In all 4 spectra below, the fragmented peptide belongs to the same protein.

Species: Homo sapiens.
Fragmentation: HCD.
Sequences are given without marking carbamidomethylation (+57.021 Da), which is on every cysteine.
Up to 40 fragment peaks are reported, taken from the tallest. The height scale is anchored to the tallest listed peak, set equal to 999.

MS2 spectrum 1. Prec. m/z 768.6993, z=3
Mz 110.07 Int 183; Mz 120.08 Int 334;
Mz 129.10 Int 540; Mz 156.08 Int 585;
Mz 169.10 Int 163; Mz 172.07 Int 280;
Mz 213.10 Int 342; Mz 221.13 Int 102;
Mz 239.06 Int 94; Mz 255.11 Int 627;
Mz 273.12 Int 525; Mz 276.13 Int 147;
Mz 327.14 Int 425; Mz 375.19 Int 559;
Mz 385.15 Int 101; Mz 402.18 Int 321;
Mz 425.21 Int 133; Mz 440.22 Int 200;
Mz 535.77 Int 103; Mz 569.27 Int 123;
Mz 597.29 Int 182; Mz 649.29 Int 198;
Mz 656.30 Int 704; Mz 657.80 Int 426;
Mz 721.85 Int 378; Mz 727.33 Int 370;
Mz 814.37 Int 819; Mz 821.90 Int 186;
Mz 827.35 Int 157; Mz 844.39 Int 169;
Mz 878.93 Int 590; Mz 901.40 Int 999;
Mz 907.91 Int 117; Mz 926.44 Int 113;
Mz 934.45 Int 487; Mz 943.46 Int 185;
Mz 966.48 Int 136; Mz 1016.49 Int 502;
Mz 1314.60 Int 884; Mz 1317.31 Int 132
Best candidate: NGTFQNSLKPSTQSSASELNGH
Conf.: secure, 99%
Fragment ions: 901.40 y9 | 1314.60 y13 | 814.37 y8 | 656.30 y6 | 255.11 b3-H2O | 878.93 y17 2+ | 156.08 y1 | 273.12 b3 | 1016.49 y19 2+ | 934.45 y18-NH3 2+ | 657.80 y13 2+ | 327.14 y3 | 721.85 y14 2+ | 727.33 y7 | 213.10 y2 | 120.08 F immonium | 402.18 b4-H2O | 172.07 b2 | 440.22 y4 | 649.29 y13-NH3 2+ | 821.90 y16 2+ | 110.07 H immonium | 844.39 b8-H2O | 276.13 y5-H2O 2+ | 569.27 y5 | 535.77 b10-NH3 2+

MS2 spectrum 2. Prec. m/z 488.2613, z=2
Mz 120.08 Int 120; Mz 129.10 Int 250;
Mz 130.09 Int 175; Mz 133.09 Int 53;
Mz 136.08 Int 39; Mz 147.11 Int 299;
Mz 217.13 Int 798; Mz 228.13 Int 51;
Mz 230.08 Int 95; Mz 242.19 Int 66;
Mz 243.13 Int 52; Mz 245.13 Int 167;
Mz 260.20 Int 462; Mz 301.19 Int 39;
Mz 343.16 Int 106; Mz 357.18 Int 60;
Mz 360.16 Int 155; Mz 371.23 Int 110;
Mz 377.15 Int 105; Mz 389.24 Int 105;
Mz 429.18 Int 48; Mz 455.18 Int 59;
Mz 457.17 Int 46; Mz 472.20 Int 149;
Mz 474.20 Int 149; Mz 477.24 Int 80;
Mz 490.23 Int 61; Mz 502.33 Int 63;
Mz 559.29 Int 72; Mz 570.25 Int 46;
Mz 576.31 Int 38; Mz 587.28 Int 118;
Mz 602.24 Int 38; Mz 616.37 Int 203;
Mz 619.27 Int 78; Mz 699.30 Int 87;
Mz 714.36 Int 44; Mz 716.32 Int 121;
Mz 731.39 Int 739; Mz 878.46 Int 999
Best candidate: PFDNLELK
Conf.: secure, 99%
Fragment ions: 878.46 y7 | 217.13 a2 | 731.39 y6 | 260.20 y2 | 147.11 y1 | 129.10 y1-H2O | 616.37 y5 | 130.09 y1-NH3 | 245.13 b2 | 360.16 b3 | 472.20 internal DNLE | 474.20 b4 | 716.32 b6 | 120.08 F immonium | 587.28 b5 | 371.23 y3-H2O | 343.16 internal DNL | 377.15 internal FDN | 389.24 y3 | 230.08 internal DN | 699.30 b6-NH3 | 559.29 a5 | 242.19 y2-H2O | 502.33 y4 | 490.23 internal FDNL | 357.18 internal NLE | 243.13 internal LE | 228.13 internal NL | 570.25 b5-NH3 | 457.17 b4-NH3

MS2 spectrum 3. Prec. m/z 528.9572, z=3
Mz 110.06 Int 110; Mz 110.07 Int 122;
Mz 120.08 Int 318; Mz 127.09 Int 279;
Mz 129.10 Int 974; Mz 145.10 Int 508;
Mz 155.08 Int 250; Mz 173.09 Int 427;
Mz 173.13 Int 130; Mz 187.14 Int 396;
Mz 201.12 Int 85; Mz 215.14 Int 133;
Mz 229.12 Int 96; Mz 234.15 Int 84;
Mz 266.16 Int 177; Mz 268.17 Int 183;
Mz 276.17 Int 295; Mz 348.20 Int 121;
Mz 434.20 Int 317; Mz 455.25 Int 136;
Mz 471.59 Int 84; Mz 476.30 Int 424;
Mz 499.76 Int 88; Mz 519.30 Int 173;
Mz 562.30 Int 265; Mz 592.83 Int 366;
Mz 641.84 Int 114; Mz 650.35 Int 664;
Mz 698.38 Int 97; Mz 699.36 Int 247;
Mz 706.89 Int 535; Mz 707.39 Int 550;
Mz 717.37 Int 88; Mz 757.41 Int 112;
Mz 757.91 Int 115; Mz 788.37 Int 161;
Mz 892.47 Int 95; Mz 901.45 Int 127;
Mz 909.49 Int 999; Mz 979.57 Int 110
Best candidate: ATLDFKPLHKPNGF
Conf.: secure, 99%
Fragment ions: 909.49 y8 | 650.35 y11 2+ | 707.39 y12 2+ iso1 | 706.89 y12 2+ | 145.10 a2 | 173.09 b2 | 476.30 internal KPLH | 187.14 internal TL-CO | 592.83 y10 2+ | 120.08 F immonium | 434.20 y4 | 276.17 internal FK | 562.30 y5 | 155.08 b2-H2O | 699.36 y6 | 268.17 b3-H2O | 266.16 internal HK | 519.30 y9 2+ | 455.25 y8 2+ | 215.14 internal TL | 110.07 H immonium | 348.20 internal PLH | 757.91 y13 2+ iso1 | 641.84 y11-NH3 2+ | 757.41 y13 2+ | 229.12 internal LD | 892.47 y8-NH3 | 201.12 internal LD-CO | 471.59 y12 3+

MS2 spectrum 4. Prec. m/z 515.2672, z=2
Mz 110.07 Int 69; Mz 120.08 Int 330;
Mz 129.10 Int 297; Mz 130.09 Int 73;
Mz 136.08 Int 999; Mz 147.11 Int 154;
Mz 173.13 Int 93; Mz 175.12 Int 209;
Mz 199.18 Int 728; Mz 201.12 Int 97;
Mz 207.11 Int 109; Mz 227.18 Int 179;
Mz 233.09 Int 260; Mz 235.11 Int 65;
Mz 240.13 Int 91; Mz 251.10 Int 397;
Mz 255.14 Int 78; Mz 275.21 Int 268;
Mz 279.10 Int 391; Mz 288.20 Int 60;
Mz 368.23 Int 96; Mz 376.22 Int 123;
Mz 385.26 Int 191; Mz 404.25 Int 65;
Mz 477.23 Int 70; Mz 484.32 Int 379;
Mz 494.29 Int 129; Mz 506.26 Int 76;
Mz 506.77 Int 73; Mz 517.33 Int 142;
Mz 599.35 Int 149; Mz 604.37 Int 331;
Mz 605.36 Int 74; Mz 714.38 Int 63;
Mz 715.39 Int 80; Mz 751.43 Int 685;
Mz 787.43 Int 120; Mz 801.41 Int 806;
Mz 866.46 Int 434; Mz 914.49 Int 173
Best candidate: YDFSLEKK
Conf.: secure, 99%
Fragment ions: 136.08 Y immonium | 751.43 y6 | 866.46 y7 | 251.10 a2 | 279.10 b2 | 604.37 y5 | 120.08 F immonium | 129.10 y1-H2O | 275.21 y2 | 147.11 y1 | 517.33 y4 | 376.22 y6 2+ | 207.11 internal FS-CO | 201.12 internal SL | 173.13 internal SL-CO | 506.26 p-H2O 2+ | 130.09 y1-NH3 | 477.23 internal FSLE | 235.11 internal FS | 404.25 y3

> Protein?
Ubiquitin-associated protein 1 (UBAP1, Q9NZ09).

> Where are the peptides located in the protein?
YDFSLEKK (54-61), PFDNLELK (165-172), ATLDFKPLHKPNGF (221-234), NGTFQNSLKPSTQSSASELNGH (295-316).

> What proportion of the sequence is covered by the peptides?
52 of the 502 residues, or 10%.